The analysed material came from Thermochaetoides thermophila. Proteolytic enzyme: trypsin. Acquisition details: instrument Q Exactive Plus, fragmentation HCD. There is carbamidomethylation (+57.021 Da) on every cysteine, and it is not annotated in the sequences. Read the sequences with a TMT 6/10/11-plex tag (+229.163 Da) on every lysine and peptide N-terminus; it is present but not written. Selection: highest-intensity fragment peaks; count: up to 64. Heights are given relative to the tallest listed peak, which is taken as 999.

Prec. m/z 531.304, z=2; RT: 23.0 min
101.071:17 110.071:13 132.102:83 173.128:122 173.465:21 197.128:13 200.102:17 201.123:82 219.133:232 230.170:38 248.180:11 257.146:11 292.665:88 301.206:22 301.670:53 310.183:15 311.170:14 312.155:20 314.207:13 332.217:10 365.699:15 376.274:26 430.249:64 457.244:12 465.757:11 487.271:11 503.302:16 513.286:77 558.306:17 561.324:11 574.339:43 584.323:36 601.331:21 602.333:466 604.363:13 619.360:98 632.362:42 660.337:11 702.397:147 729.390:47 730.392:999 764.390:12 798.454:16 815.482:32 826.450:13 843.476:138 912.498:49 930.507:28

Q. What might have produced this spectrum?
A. AETAQLSI, 0.99

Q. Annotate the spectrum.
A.
ion	m/z
y_1+	132.102
y_2+	219.133
y_3+	332.217
y_6+	632.362
b_1+	301.206
b_2+	430.249
b_4+	602.333
b_5+	730.392
b_6+	843.476
b_7+	930.507
y_2-H2O+	201.123
y_3-H2O+	314.207
b_3-H2O+	513.286
b_4-H2O+	584.323
b_6-NH3+	826.450
b_7-H2O+	912.498
a_3+	503.302
a_4+	574.339
a_5+	702.397
a_6+	815.482
int. AQ	200.102
Imm-Q	101.071
cleaved tag	230.170

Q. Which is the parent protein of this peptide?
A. Adenylosuccinate lyase (CTHT_0024020, G0S543, Chaetomium thermophilum), residues 475 to 482.

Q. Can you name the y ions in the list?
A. y1, y2, y3 and y6.